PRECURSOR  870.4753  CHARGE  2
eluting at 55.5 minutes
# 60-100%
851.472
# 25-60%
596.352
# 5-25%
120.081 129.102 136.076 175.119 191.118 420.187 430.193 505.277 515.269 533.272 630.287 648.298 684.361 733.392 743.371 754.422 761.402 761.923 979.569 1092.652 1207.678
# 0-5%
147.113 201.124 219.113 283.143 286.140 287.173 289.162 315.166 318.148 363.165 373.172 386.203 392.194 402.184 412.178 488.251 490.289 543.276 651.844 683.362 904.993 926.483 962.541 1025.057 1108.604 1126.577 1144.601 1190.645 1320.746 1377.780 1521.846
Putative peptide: AFGSGIDIKPGTPPIGGR (99%)
PTMs: none | Monoisotopic mass: 1738.9366 Da | Mass error: -0.3 ppm | Cleavages seen: 11 of 17 | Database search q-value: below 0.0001 | Taxon: Mus musculus
Marked peaks: 175.119 y1 | 289.162 y3 | 596.352 y6 | 754.422 y8 | 851.472 y9 | 979.569 y10 | 490.289 y10²⁺ | 1092.652 y11 | 1207.678 y12 | 1377.780 y14 | 1521.846 y16 | 219.113 b2 | 363.165 b4 | 420.187 b5 | 533.272 b6 | 648.298 b7 | 1144.601 b12 | 962.541 y10-NH3 | 1190.645 y12-NH3 | 630.287 b7-H2O | 743.371 b8-H2O | 191.118 a2 | 392.194 a5 | 505.277 a6 | 286.140 int GID | 315.166 int GSGI | 373.172 int SGID | 120.081 Imm-F

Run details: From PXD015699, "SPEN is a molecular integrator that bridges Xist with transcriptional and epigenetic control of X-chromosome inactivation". Sample origin: Mus musculus. The study asks how the Xist-binding protein SPEN mediates gene silencing during X-chromosome loss of activity in mouse embryos and embryonic stem cells. Proteomics after GFP-trap pull-down from nuclear extracts was used to identify protein partners of SPEN's SPOC domain. Sample details: material: nuclear extract; extract: GFP-trap immunoprecipitate. Proteins were subjected to digestion with trypsin. Fragmentation by HCD; spectra measured on Q Exactive HF-X.